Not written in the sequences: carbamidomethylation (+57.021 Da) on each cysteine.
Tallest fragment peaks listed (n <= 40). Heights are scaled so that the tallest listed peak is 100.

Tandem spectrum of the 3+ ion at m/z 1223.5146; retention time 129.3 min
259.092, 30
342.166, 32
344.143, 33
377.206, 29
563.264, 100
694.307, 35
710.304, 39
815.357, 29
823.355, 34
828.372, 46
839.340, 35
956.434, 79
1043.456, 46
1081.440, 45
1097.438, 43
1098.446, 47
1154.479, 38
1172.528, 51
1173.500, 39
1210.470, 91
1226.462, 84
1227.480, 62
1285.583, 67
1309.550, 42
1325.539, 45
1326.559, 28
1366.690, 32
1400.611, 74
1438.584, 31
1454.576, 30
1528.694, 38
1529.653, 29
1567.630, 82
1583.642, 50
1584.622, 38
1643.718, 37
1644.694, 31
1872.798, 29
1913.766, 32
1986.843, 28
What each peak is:
| m/z | ion |
|---|---|
| 377.21 | y3 +ETK |
| 563.26 | y5 +GE |
| 710.30 | y6 +M(ox) |
| 839.34 | y7 +E |
| 1097.44 | y9 +EE |
| 1226.46 | y10 +E |
| 1325.54 | y11 +V |
| 1454.58 | y12 +E |
| 1583.64 | y13 +E |
| 342.17 | b3 +(ac)-ADI |
| 828.37 | b7 |
| 956.43 | b8 +Q |
| 1043.46 | b9 +S |
| 1172.53 | b10 +E |
| 1285.58 | b11 +L |
| 1400.61 | b12 +D |
| 1528.69 | b13 +Q |
| 1643.72 | b14 +D |
| 1986.84 | b17 +LDD |
| 1154.48 | b10-H2O |
| 259.09 | internal EE |
| 344.14 | internal DID |
| 1098.45 | y9 13C |
Top candidate: (ac)-ADIDNKEQSELDQDLDDVEEVEEEEM(ox)GEETK, high
Molecular formula: C147H230N36O71S | Monoisotopic mass: 3667.5214 Da | Precursor error: +0.1 ppm | Matched intensity: 61% | Residues the ladder does not order: A1-I3, D4-E7, L15-D17, G27-E28, E29-K31

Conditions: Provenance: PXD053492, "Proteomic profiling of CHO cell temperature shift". Sample species: Cricetulus griseus. The sample: strain: CHO-K1 (monoclonal antibody producing); material: cells; medium: SFM-II; treatment: 37 °C (no shift). enzyme=trypsin. Data were collected with HCD fragmentation on Orbitrap Eclipse.